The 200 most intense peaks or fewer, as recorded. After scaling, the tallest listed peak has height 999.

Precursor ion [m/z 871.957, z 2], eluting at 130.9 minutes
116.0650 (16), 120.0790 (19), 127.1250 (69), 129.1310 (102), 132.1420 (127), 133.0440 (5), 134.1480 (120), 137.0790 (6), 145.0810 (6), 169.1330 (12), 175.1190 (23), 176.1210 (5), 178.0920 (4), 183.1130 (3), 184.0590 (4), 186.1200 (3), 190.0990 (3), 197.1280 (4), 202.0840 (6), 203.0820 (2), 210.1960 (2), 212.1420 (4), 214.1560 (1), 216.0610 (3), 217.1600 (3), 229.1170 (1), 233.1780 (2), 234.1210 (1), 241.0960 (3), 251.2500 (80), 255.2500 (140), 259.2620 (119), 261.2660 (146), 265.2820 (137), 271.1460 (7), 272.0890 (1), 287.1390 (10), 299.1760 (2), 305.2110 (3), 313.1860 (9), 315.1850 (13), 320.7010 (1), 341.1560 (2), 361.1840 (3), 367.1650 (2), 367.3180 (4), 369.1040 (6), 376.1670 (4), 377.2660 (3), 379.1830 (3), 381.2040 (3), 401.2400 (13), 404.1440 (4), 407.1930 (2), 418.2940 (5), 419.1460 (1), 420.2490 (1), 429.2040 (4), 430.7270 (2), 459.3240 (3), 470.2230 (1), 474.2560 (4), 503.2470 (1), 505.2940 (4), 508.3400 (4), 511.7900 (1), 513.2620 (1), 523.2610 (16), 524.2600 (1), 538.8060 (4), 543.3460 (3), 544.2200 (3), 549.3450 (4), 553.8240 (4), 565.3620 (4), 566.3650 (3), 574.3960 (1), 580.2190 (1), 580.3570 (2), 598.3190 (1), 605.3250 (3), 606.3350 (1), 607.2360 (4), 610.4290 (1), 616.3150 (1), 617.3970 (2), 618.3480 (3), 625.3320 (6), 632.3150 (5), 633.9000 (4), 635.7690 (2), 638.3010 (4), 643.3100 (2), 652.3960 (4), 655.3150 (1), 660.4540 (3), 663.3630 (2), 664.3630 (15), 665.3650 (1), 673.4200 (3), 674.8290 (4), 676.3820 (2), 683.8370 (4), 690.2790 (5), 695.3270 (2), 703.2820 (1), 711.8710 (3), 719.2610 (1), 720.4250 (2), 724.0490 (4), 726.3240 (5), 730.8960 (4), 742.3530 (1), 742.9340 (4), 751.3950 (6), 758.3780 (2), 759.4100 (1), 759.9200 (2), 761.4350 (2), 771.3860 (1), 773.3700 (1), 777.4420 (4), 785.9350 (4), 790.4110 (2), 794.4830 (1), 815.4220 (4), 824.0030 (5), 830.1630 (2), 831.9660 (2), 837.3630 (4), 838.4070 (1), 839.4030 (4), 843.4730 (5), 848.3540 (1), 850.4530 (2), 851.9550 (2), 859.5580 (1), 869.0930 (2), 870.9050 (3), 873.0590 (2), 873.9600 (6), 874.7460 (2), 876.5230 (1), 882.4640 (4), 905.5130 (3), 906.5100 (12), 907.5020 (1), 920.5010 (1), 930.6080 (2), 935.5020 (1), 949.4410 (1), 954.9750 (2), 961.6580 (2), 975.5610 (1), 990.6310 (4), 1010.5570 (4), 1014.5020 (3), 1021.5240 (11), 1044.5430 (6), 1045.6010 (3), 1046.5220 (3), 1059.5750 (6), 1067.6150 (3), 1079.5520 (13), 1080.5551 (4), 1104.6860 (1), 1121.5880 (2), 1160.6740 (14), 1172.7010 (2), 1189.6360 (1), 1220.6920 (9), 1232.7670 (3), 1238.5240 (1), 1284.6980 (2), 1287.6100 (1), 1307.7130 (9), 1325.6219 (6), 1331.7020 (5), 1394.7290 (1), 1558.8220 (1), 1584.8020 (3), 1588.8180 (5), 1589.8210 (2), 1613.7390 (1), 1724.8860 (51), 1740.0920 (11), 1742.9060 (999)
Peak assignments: {"175.1190": "y1", "523.2610": "y4", "638.3010": "y5", "838.4070": "y7", "1079.5520": "y9", "1325.6219": "y11", "418.2940": "b1", "549.3450": "b2", "664.3630": "b3", "777.4420": "b4", "905.5130": "b5", "949.4410": "y8-17", "1742.9060": "prec", "120.0790": "imm. F", "127.1250": "reporter", "129.1310": "reporter", "132.1420": "reporter", "134.1480": "reporter", "176.1210": "y1 M+1", "524.2600": "y4 M+1", "665.3650": "b3 M+1", "1080.5551": "y9 M+1"}
Candidate: [+304.2071]-LMDLQLSDSNFR (probable, 90%)
Elemental formula: C69[13C]7H124N18[15N]2O24S
Matched intensity: 56%

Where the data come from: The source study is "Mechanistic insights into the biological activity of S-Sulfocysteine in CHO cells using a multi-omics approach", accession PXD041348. This sample is of Cricetulus griseus origin. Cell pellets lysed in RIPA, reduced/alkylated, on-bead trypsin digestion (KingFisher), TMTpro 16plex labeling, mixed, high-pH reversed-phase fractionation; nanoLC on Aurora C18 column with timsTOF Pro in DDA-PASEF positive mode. Conditions of this sample: run type: fraction series; strain: CHO-K1 GS; material: cells; extract: tryptic peptides, high pH reversed-phase fraction; fraction: fraction 3. Protein digestion was performed with trypsin. Data acquired on timsTOF Pro.